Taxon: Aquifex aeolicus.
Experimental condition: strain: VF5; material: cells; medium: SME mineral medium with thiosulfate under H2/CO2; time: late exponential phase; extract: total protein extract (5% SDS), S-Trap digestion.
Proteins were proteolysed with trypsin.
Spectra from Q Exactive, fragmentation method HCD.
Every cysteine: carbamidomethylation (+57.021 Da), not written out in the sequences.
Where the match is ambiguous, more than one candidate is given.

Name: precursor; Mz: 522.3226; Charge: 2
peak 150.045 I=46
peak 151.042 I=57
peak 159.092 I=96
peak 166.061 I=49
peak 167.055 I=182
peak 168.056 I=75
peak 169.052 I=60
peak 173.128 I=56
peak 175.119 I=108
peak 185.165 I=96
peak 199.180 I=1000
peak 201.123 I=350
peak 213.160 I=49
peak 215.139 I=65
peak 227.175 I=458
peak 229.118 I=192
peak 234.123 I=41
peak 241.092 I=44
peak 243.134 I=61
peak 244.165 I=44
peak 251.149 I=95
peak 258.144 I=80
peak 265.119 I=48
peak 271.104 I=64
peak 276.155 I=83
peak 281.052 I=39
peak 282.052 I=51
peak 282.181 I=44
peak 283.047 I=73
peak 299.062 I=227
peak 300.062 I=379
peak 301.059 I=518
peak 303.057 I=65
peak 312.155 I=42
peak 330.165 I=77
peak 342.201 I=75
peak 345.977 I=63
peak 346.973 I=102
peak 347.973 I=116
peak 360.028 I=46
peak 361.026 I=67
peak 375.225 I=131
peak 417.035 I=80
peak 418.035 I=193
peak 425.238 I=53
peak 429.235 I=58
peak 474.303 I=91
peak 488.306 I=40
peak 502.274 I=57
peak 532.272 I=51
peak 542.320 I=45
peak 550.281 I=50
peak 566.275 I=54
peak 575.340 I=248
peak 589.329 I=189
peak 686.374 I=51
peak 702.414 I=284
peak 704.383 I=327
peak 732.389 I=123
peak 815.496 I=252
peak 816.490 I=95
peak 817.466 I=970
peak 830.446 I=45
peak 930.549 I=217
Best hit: LLLESLVEK
Conf.: confident, 99%
Formula: C48H86N10O15
Monoisotopic mass: 1042.6274 Da
Cleavages seen: 7 of 8
Species: Aquifex aeolicus
Ion assignments:
peak 150.045 I=46 = ?
peak 151.042 I=57 = ?
peak 159.092 I=96 = ?
peak 166.061 I=49 = ?
peak 167.055 I=182 = ?
peak 168.056 I=75 = ?
peak 169.052 I=60 = ?
peak 173.128 I=56 = ?
peak 175.119 I=108 = ?
peak 185.165 I=96 = ?
peak 199.180 I=1000 = a(2)
peak 201.123 I=350 = ?
peak 213.160 I=49 = ?
peak 215.139 I=65 = ?
peak 227.175 I=458 = b(2)
peak 229.118 I=192 = ?
peak 234.123 I=41 = ?
peak 241.092 I=44 = ?
peak 243.134 I=61 = ?
peak 244.165 I=44 = ?
peak 251.149 I=95 = ?
peak 258.144 I=80 = y(2)-H2O
peak 265.119 I=48 = ?
peak 271.104 I=64 = ?
peak 276.155 I=83 = y(2)
peak 281.052 I=39 = ?
peak 282.052 I=51 = ?
peak 282.181 I=44 = ?
peak 283.047 I=73 = ?
peak 299.062 I=227 = ?
peak 300.062 I=379 = ?
peak 301.059 I=518 = ?
peak 303.057 I=65 = ?
peak 312.155 I=42 = internal-LES-H2O
peak 330.165 I=77 = internal-LES
peak 342.201 I=75 = internal-LVE
peak 345.977 I=63 = ?
peak 346.973 I=102 = ?
peak 347.973 I=116 = ?
peak 360.028 I=46 = ?
peak 361.026 I=67 = ?
peak 375.225 I=131 = y(3)
peak 417.035 I=80 = ?
peak 418.035 I=193 = ?
peak 425.238 I=53 = ?
peak 429.235 I=58 = internal-ESLV
peak 474.303 I=91 = ?
peak 488.306 I=40 = y(4)
peak 502.274 I=57 = ?
peak 532.272 I=51 = ?
peak 542.320 I=45 = ?
peak 550.281 I=50 = ?
peak 566.275 I=54 = ?
peak 575.340 I=248 = y(5)
peak 589.329 I=189 = ?
peak 686.374 I=51 = y(6)-H2O
peak 702.414 I=284 = ?
peak 704.383 I=327 = y(6)
peak 732.389 I=123 = ?
peak 815.496 I=252 = ?
peak 816.490 I=95 = ?
peak 817.466 I=970 = y(7)
peak 830.446 I=45 = ?
peak 930.549 I=217 = y(8)